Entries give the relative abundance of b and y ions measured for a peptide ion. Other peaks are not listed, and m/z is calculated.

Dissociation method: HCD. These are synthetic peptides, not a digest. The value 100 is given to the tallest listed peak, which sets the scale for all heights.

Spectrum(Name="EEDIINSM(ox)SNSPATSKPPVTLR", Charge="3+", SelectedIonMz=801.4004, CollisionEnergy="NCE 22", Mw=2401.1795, mz_values=[175.1190,259.0925,341.7159,374.1194,389.2507,405.7634,449.2794,487.2035,499.8033,583.8482,585.3719,600.2875,627.3643,682.4246,684.3857,714.3304,727.9017,810.5196,844.9354,897.5516,901.9569,948.3979,958.4990,1007.4753,1015.0410,1072.5544,1166.6892,1236.5049,1253.7212], intensity_values=[2,7,2,18,1,1,1,27,3,10,1,14,5,14,6,4,18,1,37,1,100,1,53,1,4,9,1,1,1], ann=["y1","b2","y6^2","b3","y3","y7^2","y8^2","b4","y9^2","y11^2","y5","b5","y12^2","y6","y13^2","b6","y14^2","y7","y16^2","y8","y17^2","b8","y18^2","b19^2","y19^2","y20^2","y11","b11","y12"])

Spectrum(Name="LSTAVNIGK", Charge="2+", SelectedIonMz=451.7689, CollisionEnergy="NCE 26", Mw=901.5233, mz_values=[147.1128,201.1234,204.1343,265.6685,301.1870,302.1711,317.2183,351.7109,373.2082,395.2269,431.2613,530.3297,586.3195,601.3668,702.4145,789.4465], intensity_values=[3,40,10,1,6,1,8,10,2,3,20,41,3,49,100,72], ann=["y1","b2","y2","y5^2","y6^2","b3","y3","y7^2","b4","y8^2","y4","y5","b6","y6","y7","y8"])

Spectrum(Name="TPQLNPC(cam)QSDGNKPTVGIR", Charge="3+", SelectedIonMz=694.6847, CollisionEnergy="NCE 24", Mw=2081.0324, mz_values=[175.1190,199.1077,321.7003,327.1663,345.2245,385.7478,440.2504,442.7693,471.2800,554.2933,572.3094,636.3387,642.3933,716.3541,764.8805,770.4883,811.3767,821.9019,878.4440,939.4353,941.5527,942.4733,954.4677,1056.5796,1141.4943,1271.6703,1312.5586], intensity_values=[4,8,3,7,2,2,19,3,19,26,4,3,34,4,100,2,2,67,31,2,3,24,2,2,5,2,3], ann=["y1","b2","y6^2","b3","y3","y7^2","b4","y8^2","y9^2","b5","y11^2","y12^2","y6","y13^2","y14^2","y7","b7","y15^2","y16^2","b8","y9","y17^2","b18^2","y10","b10","y12","b12"])

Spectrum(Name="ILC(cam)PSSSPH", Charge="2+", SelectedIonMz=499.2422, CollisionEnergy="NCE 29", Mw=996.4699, mz_values=[156.0768,227.1754,253.1295,306.1428,340.1616,386.1581,387.2061,427.1936,442.7002,514.2256,611.2784,771.3090,884.3931], intensity_values=[7,27,32,9,6,56,19,7,1,11,100,42,5], ann=["y1","b2","y2","y6^2","y3","y7^2","b3","y4","y8^2","y5","y6","y7","y8"])

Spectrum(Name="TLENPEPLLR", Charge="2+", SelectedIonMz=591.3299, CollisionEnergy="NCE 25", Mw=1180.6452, mz_values=[175.1190,215.1390,288.2030,314.1949,344.1816,362.7213,401.2871,419.7427,458.2245,484.2640,498.3398,540.8060,555.2773,627.3824,684.3199,724.4352,781.3727,838.4781,894.4567,967.5208,1007.5408,1080.6047], intensity_values=[6,58,3,1,24,29,1,9,22,12,27,3,1,5,2,100,1,38,1,41,1,1], ann=["y1","b2","y2","y5^2","b3","y6^2","y3","y7^2","b4","y8^2","y4","y9^2","b5","y5","b6","y6","b7","y7","b8","y8","b9","y9"])

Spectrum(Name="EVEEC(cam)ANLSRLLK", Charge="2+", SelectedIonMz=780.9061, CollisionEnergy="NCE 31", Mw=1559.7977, mz_values=[147.1128,229.1183,260.1969,358.1609,373.2809,487.2035,529.3820,537.8080,594.7693,602.3293,616.4141,647.2341,651.3113,666.8506,707.8534,716.3848,718.2712,729.4981,832.3141,843.5411,914.5782,1074.6088,1188.5314,1203.6514,1301.6155,1332.6940,1414.6995], intensity_values=[73,70,37,35,19,20,21,25,30,39,68,8,11,100,4,35,5,37,4,82,94,90,19,62,22,53,39], ann=["y1","b2","y2","b3","y3","b4","y4","y9^2","b10^2","y10^2","y5","b5","b11^2","y11^2","b12^2","y12^2","b6","y6","b7","y7","y8","y9","b10","y10","b11","y11","b12"])

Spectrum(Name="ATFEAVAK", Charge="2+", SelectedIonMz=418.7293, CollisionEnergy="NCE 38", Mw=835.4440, mz_values=[147.1128,173.0921,218.1499,317.2183,388.2554,517.2980,664.3665], intensity_values=[100,35,53,16,24,16,14], ann=["y1","b2","y2","y3","y4","y5","y6"])

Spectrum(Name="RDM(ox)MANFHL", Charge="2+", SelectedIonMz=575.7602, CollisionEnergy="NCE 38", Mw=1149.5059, mz_values=[132.1019,269.1608,272.1353,275.6093,311.1278,368.1493,416.2292,419.1707,441.6835,510.2129,530.2722,550.2112,601.3093,621.2484,732.3497,735.2913,882.3597], intensity_values=[4,94,14,2,8,2,6,17,4,3,4,26,3,21,2,100,56], ann=["y1","y2","b2","b4^2","b5^2","b6^2","y3","b3","b7^2","b8^2","y4","b4","y5","b5","y6","b6","b7"])

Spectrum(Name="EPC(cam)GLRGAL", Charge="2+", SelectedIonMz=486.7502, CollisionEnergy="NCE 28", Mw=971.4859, mz_values=[132.1019,203.1390,227.1026,260.1605,373.7025,387.1333,416.2616,422.2289,529.3456,586.3671,713.3399,746.3978,841.3985,843.4506], intensity_values=[38,6,2,3,41,1,52,29,20,100,1,64,2,1], ann=["y1","y2","b2","y3","y7^2","b3","y4","y8^2","y5","y6","b6","y7","b8","y8"])

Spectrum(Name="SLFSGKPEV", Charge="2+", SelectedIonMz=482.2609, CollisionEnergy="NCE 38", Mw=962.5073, mz_values=[118.0863,201.1234,247.1288,344.1816,472.2766,529.2980,616.3301,717.3930,763.3985], intensity_values=[12,39,6,100,6,11,24,1,10], ann=["y1","b2","y2","y3","y4","y5","y6","b7","y7"])